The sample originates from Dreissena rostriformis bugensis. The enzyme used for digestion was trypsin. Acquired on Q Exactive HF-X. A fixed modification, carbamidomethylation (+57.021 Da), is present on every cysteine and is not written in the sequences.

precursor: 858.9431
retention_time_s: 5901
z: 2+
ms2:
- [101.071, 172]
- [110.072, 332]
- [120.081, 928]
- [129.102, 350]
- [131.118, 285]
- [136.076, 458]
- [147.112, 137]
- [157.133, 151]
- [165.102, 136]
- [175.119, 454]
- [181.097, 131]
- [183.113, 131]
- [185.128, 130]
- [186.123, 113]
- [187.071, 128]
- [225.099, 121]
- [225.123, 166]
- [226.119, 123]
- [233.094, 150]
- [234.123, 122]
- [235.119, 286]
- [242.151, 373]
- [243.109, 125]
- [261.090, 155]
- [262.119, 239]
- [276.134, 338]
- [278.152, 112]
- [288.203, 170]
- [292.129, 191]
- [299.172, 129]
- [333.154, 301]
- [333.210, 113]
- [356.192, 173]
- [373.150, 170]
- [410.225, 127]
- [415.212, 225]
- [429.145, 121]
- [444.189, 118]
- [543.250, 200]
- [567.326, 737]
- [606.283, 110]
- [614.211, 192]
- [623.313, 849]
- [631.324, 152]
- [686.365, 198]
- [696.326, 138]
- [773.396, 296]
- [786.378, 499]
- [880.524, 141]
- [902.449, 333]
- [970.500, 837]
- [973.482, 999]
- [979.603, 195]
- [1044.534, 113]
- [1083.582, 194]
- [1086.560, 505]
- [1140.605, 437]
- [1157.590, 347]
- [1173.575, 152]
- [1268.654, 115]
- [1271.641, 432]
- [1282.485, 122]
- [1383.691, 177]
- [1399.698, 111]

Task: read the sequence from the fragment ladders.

The precursor is at m/z 858.9431, its charge is 2+, and its neutral mass is 1715.872 Da.

Starting from water plus a proton (19.018), the y series reads from the C-terminus:
y1 147.112: +128.094 = K
y2 278.152: +131.040 = M
y3 415.212: +137.060 = H
y ion 686.365: +271.153 = a stretch of undetermined residues
y ion 773.396: +87.031 = S
y ion 902.449: +129.053 = E
y ion 973.482: +71.033 = A
y ion 1086.560: +113.078 = L/I
y ion 1157.590: +71.030 = A
y ion 1271.641: +114.051 = N
y ion 1399.698: +128.057 = Q
Intact peptide (MH+) less the final y ion: 317.18 = a stretch of undetermined residues

So far the sequence reads [317.18]QNALAES[271.153]HMK, with masses in place of the unread parts. L = Leu or Ile.

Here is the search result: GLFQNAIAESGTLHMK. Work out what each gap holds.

317.18 Da is GLF, whose residues add up to 317.174.
271.153 Da is GTL, whose residues add up to 271.153.
The peptide's calculated mass is 1715.866 Da.

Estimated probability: 99%
Annotation: imm Q 101.071, imm H 110.072, imm F 120.081, y1-H2O 129.102, y1 147.112, y2 278.152, internal-NAI 299.172, y3 415.212, b5-NH3 543.250, b6 631.324, y6 686.365, y7 773.396, y8 902.449, y9 973.482, y10 1086.560, y11 1157.590, y12 1271.641, y13 1399.698